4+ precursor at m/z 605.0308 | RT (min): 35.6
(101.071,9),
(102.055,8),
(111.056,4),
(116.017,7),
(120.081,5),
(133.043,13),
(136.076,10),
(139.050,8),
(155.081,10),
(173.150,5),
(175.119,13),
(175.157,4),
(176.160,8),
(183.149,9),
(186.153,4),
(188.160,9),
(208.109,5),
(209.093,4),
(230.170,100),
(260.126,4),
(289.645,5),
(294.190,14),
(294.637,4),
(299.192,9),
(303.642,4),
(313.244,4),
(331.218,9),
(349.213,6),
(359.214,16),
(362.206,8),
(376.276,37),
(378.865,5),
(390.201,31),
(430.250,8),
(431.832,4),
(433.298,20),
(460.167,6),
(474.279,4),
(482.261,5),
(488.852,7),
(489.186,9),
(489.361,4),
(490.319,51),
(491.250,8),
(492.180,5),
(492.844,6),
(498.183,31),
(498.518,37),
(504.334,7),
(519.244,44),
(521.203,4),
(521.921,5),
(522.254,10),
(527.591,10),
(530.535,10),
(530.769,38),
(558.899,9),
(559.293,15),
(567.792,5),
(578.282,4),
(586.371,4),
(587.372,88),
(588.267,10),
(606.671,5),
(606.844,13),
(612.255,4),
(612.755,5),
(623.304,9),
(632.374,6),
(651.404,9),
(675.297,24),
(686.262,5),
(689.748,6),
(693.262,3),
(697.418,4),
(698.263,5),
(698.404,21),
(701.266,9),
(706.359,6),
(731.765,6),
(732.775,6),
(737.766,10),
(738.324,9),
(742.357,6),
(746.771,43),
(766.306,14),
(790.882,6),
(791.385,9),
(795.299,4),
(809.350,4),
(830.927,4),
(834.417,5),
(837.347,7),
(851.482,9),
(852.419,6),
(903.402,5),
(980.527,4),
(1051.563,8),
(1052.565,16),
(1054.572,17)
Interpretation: no reliable match
Measured neutral mass: 2416.094 Da

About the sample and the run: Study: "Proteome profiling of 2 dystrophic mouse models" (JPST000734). Source species: Mus musculus. The sample: strain: C57BL/6 background; material: tibialis anterior muscle; health: mixed: healthy and Duchenne muscular dystrophy models; time: 80 weeks of age; multiplexed genotypes: wild type, mdx, mdx52 (3 mice each); fraction: IEF fraction 49. The digesting enzyme was trypsin. Note that the data were acquired on Q Exactive with HCD fragmentation.